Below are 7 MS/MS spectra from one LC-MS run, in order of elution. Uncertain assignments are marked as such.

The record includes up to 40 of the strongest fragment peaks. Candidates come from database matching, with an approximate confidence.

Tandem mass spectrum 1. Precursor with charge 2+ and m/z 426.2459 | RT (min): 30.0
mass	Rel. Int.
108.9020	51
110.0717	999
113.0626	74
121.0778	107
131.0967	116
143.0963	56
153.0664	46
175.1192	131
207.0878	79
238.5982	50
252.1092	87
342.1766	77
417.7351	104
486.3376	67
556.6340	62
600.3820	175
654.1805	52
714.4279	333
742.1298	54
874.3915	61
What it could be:
- HNNLVVR (almost certain)
Explained intensity: 71%
Ions assigned: y(1) 175.12, y(4) 486.34, y(5) 600.38, y(6) 714.43, b(2) 252.11, prec-NH3++ 417.74, internal-NNL 342.18, imm. H 110.07

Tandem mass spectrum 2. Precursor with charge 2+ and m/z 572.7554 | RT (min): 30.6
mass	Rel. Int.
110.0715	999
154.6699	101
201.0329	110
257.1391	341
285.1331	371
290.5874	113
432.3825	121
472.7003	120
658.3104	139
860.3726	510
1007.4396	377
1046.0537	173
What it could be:
- HFSDEEQPR (highly likely)
Explained intensity: 79%
Ions assigned: y(5) 658.31, y(7) 860.37, y(8) 1007.44, b(2) 285.13, a(2) 257.14, imm. H 110.07

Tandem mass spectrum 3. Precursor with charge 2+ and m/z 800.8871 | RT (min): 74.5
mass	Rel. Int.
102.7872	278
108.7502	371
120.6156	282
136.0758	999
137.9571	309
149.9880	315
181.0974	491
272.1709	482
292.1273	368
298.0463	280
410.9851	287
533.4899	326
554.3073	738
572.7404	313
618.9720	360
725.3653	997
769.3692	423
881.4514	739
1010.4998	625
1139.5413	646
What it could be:
- VAYQEEGVGNPNAPR (highly likely)
Explained intensity: 58%
Ions assigned: y(2) 272.17, y(5) 554.31, y(7) 725.37, y(9) 881.45, y(10) 1010.50, y(11) 1139.54, internal-YQ 292.13, imm. Y 136.08

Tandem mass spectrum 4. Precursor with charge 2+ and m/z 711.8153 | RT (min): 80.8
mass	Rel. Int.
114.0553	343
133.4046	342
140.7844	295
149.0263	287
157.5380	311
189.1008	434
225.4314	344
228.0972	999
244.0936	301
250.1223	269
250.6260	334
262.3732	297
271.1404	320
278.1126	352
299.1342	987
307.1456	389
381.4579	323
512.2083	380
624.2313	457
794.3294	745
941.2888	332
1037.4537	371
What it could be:
- (ac)-ANASSGVAVSDDC(cam)K (almost certain)
Explained intensity: 54%
Ions assigned: y(2) 307.15, y(5) 624.23, y(7) 794.33, y(10) 1037.45, b(1) 114.06, b(2) 228.10, b(3) 299.13, b(6)-H2O 512.21, a(3) 271.14

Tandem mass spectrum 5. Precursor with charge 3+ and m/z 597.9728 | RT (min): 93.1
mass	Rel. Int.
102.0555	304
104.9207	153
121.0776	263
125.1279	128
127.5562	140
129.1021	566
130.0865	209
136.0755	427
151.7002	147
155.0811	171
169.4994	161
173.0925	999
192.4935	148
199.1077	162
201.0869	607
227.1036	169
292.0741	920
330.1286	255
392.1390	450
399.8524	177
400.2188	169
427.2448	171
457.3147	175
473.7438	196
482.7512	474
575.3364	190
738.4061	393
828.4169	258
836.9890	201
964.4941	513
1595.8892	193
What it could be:
- AEEVKAEAPEYTEVVK (highly likely)
Explained intensity: 62%
Ions assigned: y(5) 575.34, y(6) 738.41, y(8) 964.49, y(8)++ 482.75, b(2) 201.09, b(3) 330.13, b(8) 828.42, y(1)-H2O 129.10, y(1)-NH3 130.09, y(8)-H2O++ 473.74, a(2) 173.09, internal-PE-CO 199.11, internal-PE 227.10, internal-KAEA 400.22, imm. E 102.06, imm. Y 136.08

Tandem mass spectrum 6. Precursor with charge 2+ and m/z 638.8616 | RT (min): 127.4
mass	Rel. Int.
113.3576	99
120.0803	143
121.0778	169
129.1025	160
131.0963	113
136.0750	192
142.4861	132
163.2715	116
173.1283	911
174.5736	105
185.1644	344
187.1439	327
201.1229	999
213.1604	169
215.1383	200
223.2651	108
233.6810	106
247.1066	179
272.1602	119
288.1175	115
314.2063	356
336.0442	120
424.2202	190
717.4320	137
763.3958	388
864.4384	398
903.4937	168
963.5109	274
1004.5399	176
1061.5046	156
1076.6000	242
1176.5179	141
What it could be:
- TVIVTPELGYGK (highly likely)
Explained intensity: 61%
Ions assigned: y(4) 424.22, y(7) 763.40, y(8) 864.44, y(9) 963.51, y(10) 1076.60, b(2) 201.12, b(3) 314.21, y(1)-H2O 129.10, a(2) 173.13, internal-VI-CO 185.16, internal-VI 213.16, imm. Y 136.08

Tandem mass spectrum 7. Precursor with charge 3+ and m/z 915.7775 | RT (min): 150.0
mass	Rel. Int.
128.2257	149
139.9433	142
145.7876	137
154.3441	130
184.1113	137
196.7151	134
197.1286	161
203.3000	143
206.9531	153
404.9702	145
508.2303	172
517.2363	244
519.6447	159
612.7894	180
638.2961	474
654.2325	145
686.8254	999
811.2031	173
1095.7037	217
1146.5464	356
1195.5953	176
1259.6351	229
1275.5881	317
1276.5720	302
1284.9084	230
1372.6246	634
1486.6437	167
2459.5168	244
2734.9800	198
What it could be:
- TRPNSDGGFTLINPPPETVFEEGDR (about even)
Ions assigned: y(11) 1275.59, y(11)++ 638.30, y(12) 1372.62, y(12)++ 686.83, b(10)++ 517.24, b(11) 1146.55, b(12) 1259.64, b(10)-H2O++ 508.23

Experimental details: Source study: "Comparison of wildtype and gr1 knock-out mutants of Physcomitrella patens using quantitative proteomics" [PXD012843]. Derived from Physcomitrium patens. 15N metabolic labelling of protonema, mill homogenisation, SDS extraction, FASP tryptic digestion; nanoLC C18 50 cm gradient on Q Exactive Plus, positive mode, top-12 HCD data-dependent acquisition. Recorded for this sample: material: protonema; treatment: low light; mixed genotypes: wild type background (plastid roGFP2 sensor line) and gr1 knockout. Proteins were proteolysed with trypsin. Frag. method: HCD.